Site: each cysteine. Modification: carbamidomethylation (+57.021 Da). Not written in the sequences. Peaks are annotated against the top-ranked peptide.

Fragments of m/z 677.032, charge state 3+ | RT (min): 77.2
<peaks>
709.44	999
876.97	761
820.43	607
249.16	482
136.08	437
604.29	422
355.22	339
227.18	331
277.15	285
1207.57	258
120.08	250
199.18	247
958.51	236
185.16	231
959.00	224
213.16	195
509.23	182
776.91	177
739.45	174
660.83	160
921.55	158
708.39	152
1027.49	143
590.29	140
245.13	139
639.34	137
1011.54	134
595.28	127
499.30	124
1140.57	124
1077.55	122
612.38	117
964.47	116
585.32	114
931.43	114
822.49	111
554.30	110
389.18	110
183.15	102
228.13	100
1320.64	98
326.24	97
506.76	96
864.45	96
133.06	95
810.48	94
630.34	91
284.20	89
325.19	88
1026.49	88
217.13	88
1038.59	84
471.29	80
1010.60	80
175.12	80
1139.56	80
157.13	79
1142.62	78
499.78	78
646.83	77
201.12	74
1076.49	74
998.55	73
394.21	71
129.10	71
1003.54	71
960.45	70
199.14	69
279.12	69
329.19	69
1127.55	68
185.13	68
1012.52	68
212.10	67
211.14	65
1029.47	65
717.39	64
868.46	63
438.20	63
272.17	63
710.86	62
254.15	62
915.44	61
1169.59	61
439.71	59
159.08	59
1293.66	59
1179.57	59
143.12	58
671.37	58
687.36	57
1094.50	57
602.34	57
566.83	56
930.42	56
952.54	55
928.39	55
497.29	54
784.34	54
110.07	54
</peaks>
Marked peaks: nothing assigned
Peptide: no peptide assigned
Measured neutral mass: 2028.074 Da

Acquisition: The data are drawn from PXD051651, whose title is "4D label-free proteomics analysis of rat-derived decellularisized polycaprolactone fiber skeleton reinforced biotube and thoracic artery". organism=Rattus norvegicus. The study profiles the proteins in two decellularized rat-derived scaffolds to judge their capacity to induce vascular regeneration as vascular grafts. It compares a decellularized polycaprolactone fiber skeleton reinforced biotube with decellularized thoracic artery using label-free proteomics. Sample details: material: decellularized polycaprolactone fiber reinforced biotube. Protein cleavage by trypsin. The instrument in this experiment was Orbitrap Fusion; ions were fragmented by HCD.